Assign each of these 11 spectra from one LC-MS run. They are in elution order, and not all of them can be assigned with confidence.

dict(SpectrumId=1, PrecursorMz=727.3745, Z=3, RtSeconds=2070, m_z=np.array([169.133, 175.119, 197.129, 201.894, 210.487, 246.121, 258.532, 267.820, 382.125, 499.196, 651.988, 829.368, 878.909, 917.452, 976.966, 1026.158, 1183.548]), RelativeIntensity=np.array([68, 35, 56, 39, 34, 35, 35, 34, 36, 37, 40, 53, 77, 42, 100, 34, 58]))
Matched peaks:
mz,ion
976.97,y17^2
878.91,y15^2
1183.55,y10
829.37,y14^2
917.45,y8
175.12,y1
Suggested sequence: KVPVVNSSWHEEN[+0.9840]GQTVIR - 0.60; KVPVVNSSWHEENGQ[+0.9840]TVIR - 0.15
The doubt is over which residue is modified.

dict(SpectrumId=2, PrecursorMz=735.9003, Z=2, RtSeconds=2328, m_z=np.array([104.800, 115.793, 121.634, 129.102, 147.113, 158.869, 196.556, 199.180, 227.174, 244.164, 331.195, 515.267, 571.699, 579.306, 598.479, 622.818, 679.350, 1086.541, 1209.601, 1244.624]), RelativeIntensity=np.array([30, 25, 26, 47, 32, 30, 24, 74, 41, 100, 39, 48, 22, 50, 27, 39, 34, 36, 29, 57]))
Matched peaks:
mz,ion
244.16,y2
199.18,a2
1244.62,y12
579.31,y11^2
515.27,y9^2
129.10,y1-H2O
227.17,b2
331.20,y3
622.82,y12^2
1086.54,y10
679.35,y13^2
147.11,y1
Suggested sequence: LLSAGHE[+14.0157]VTFASPK - 0.80

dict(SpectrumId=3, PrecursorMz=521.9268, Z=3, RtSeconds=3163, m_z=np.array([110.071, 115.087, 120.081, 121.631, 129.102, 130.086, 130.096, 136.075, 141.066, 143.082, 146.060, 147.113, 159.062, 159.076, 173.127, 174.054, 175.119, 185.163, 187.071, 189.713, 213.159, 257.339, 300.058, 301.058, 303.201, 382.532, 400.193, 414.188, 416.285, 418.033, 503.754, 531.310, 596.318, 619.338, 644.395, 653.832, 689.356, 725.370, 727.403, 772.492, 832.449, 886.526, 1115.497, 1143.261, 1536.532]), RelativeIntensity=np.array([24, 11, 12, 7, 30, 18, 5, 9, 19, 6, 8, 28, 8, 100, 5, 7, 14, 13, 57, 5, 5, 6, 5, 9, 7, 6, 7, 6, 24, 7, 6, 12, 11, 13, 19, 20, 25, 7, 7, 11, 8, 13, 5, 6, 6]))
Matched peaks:
mz,ion
159.08,a2
187.07,b2
129.10,y1-H2O
147.11,y1
689.36,y12^2
416.29,y4
653.83,y11^2
644.40,y6
130.09,y1-NH3
886.53,y8
531.31,y5
772.49,y7
596.32,y10^2
115.09,int(AA-CO)
303.20,y3
143.08,int(AA)
Suggested sequence: DAADDW[+3.9949]NKLDLGVK - 0.85
Intensity explained: 62%
Order taken from the database: D1-A2, D5-W6, G12-V13

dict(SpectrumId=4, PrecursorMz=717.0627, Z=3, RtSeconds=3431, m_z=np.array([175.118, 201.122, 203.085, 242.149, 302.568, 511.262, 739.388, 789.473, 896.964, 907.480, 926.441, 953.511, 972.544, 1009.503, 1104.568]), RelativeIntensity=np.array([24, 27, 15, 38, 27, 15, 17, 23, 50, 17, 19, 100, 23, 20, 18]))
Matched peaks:
mz,ion
953.51,y17^2
896.96,y16^2
242.15,b2
175.12,y1
Suggested sequence: QLLGSGHPTLDKVAKYYTR picked at isotope +2 - 0.60

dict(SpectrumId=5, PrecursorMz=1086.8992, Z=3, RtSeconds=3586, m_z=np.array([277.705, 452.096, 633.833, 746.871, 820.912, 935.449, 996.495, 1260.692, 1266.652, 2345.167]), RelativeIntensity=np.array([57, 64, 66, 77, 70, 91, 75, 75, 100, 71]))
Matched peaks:
mz,ion
1266.65,b11
935.45,b16^2
746.87,b13^2
1260.69,y12
996.50,y18^2
633.83,b11^2
Suggested sequence: ADKFRPIHTEAPEFTEQSTEAEILVTGIK picked at isotope +1 - 0.60

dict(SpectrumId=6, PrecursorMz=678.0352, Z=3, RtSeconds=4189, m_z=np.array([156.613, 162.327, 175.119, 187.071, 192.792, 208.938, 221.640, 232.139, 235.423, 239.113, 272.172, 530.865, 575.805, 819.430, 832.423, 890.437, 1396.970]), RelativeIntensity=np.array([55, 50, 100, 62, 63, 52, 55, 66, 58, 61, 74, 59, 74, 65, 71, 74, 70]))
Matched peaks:
mz,ion
175.12,y1
832.42,y8
232.14,y2
819.43,b8
239.11,b2
Suggested sequence: THIPALGEPIIGLDVSADGR picked at isotope +1 - 0.85
Intensity explained: 33%
Order taken from the database: T1-H2, I3-E8, P9-G12, L13-D18

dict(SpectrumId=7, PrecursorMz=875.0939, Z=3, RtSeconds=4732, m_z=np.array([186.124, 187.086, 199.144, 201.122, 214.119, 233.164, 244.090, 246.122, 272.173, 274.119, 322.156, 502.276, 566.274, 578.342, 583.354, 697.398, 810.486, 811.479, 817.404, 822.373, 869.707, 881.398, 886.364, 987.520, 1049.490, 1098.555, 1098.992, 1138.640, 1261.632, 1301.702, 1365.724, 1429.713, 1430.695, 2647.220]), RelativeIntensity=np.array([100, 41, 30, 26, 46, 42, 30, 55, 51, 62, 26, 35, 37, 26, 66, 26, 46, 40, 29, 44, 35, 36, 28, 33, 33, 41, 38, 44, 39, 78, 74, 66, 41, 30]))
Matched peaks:
mz,ion
1365.72,y12-CH4SO
1429.71,y12
274.12,b2
246.12,a2
1261.63,y10
566.27,y4
881.40,y6
502.28,y4-CH4SO
817.40,y6-CH4SO
322.16,y2
Suggested sequence: SWSFASQ[+0.9840]AAEKPAPLGIWEPFM[+15.9949]R - 0.55; SWSFASQAAEKPAPLGIWEPFM[+15.9949]R picked at isotope +1 - 0.30
The 1 Da shift has two readings: isotope or deamidation.

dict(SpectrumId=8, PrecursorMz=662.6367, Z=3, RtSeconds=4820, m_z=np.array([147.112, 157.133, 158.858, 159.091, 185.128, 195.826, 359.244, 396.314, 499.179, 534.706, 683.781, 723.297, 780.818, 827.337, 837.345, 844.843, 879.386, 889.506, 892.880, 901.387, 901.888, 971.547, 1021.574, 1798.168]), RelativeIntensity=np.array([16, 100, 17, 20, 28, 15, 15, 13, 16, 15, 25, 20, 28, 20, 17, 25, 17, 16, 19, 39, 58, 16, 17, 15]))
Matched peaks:
mz,ion
157.13,a2
901.89,y15^2 iso1
901.39,y15^2
185.13,b2
780.82,y13^2
844.84,y14^2
723.30,y12^2
159.09,imm W
892.88,y15-NH3^2
147.11,y1
Suggested sequence: AIIQDC[+57.0215]EEALANWVTSK and a calcium ion in place of two protons (+37.947 Da), position not fixed by the fragments - 0.40

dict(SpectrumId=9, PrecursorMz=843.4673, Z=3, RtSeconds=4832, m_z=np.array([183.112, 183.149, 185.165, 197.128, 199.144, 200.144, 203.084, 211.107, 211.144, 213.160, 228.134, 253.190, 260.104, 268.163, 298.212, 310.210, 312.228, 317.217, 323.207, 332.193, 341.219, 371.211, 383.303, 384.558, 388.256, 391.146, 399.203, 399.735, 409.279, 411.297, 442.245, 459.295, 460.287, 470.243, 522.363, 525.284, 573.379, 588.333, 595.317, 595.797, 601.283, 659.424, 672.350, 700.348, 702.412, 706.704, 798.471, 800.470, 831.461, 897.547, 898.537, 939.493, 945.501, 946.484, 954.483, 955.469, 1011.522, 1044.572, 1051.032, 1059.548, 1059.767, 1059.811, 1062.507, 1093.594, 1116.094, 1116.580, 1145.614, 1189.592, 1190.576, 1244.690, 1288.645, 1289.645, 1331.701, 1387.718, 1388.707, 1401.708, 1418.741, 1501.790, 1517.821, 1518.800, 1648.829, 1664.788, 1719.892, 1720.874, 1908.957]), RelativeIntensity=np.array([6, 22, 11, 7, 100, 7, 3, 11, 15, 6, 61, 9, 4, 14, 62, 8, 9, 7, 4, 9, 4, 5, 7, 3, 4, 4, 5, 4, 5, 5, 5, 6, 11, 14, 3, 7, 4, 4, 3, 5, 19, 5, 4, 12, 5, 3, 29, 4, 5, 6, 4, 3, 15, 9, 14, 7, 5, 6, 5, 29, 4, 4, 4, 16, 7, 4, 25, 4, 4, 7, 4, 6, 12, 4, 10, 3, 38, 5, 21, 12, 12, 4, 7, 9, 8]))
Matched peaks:
mz,ion
228.13,b2
798.47,y8
1093.59,y21^2
211.11,b2-NH3
317.22,y3
897.55,y9
459.30,y5
1664.79,y16
388.26,y4
588.33,y6
341.22,b3
323.21,b3-H2O
399.74,y8^2
Suggested sequence: INIPVLVLHGDDDQ[+0.9840]VVPIEAAGLK picked at isotope +2 - 0.85
Intensity explained: 18%
Order taken from the database: I1-N2, P4-L8, H9-V15, P17-I18, G22-K24

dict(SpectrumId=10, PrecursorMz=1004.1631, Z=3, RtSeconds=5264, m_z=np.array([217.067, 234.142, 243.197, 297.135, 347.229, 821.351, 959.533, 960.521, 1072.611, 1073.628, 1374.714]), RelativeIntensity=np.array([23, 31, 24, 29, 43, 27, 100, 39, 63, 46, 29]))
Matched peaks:
mz,ion
959.53,y9
1072.61,y10
347.23,y3
234.14,y2
821.35,b7-H2O
Suggested sequence: EVNYFGEGGEPSAAQVDSVLGDVDLIISK picked at isotope +2 - 0.55

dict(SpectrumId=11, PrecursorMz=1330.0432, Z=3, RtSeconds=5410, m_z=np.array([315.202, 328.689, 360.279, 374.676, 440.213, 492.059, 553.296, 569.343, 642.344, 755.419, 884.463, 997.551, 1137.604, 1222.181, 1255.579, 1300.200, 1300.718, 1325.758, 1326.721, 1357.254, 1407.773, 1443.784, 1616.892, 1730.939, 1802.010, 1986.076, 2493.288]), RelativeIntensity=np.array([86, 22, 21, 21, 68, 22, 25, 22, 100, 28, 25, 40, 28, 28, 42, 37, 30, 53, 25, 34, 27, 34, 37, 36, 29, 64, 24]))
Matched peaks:
mz,ion
642.34,y6
315.20,y3
440.21,b4
1986.08,y18
1325.76,y12
1255.58,b12-H2O
997.55,y9
1616.89,y14
1300.20,y25^2
755.42,y7
1222.18,y23^2
884.46,y8
553.30,b5
Suggested sequence: IPDNLSFQDAATLGVGISTVGQALYQSLKLELPTEPAK picked at isotope +3 - 0.40; IPDNLSFQDAATLGVGISTVGQ[+0.9840]ALYQSLKLELPTEPAK picked at isotope +2 - 0.35; IPDNLSFQDAATLGVGISTVGQALYQ[+0.9840]SLKLELPTEPAK picked at isotope +2 - 0.10
The 1 Da shift has two readings: isotope or deamidation.

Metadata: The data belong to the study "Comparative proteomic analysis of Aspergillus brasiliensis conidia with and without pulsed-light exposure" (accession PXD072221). Sample organism: Aspergillus brasiliensis CBS 101740. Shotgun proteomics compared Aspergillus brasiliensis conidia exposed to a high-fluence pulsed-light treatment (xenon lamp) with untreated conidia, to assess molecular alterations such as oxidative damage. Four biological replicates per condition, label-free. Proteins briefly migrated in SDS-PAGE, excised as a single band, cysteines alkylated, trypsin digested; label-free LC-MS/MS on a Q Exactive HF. Digestion: trypsin. The mass spectrometer used for acquisition was Q Exactive HF.